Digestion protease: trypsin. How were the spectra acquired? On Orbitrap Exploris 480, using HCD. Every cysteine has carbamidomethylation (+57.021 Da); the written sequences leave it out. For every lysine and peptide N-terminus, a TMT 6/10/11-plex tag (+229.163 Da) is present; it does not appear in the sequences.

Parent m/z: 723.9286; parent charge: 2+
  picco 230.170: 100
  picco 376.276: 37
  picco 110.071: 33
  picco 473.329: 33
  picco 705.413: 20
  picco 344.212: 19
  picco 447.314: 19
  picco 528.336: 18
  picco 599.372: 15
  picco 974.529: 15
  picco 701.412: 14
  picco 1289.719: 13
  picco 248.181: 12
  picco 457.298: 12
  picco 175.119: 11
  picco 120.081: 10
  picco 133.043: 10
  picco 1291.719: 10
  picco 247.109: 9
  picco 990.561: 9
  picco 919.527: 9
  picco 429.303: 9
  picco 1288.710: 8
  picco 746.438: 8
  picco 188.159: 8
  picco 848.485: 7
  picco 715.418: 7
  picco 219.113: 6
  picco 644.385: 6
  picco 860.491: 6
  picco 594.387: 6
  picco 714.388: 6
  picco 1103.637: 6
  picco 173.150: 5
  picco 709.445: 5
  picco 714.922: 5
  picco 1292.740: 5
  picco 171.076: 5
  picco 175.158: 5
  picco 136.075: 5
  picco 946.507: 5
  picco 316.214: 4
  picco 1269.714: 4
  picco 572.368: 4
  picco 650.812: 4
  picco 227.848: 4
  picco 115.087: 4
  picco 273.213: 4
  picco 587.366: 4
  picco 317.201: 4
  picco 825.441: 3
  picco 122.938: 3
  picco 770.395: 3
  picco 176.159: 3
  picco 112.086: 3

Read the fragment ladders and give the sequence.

The precursor, m/z 723.9286 with charge state 2+, has neutral mass 1445.843 Da.

y fragments, read from the C-terminus, starting with one water and one proton (19.018):
y1 376.276: +357.258 = K(+229.16)
y2 473.329: +97.053 = P
y3 587.366: +114.037 = N
y4 644.385: +57.019 = G
y5 701.412: +57.027 = G
y6 848.485: +147.073 = F
y7 919.527: +71.042 = A
y8 990.561: +71.034 = A
y9 1103.637: +113.076 = L/I
The gap from the last y ion to the whole peptide (MH+) is 343.21, which corresponds to N with the terminal +229.16

b ladder, read from the N-terminal end, beginning with a proton (1.007):
b1 344.212: +343.205 = N with the terminal +229.16
b2 457.298: +113.086 = L/I
b3 528.336: +71.038 = A
b4 599.372: +71.036 = A
b5 746.438: +147.066 = F
b ion 860.491: +114.053 = maybe N, or G + G
b ion 974.529: +114.038 = N
Subtracting water and the last b ion from MH+: 454.31 = tentatively K(+229.16) + P, order unknown

Peptide: NIAAFGGNPK | calculated mass: 1445.840 Da. These steps cannot tell L from I.

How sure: 0.99
Peak assignments: cleaved tag (230.170), y1 (376.276), y2 (473.329), b1 (344.212), b3 (528.336), b4 (599.372), b8 (974.529), y5 (701.412), b2 (457.298), imm(F) (120.081), y8 (990.561), y7 (919.527), a2 (429.303), b5 (746.438), y6 (848.485), precursor-NH3^2 (715.418), int AF (219.113), y4 (644.385), b7 (860.491), y9 (1103.637), precursor-H2O^2 (714.922), a1 (316.214), y3 (587.366)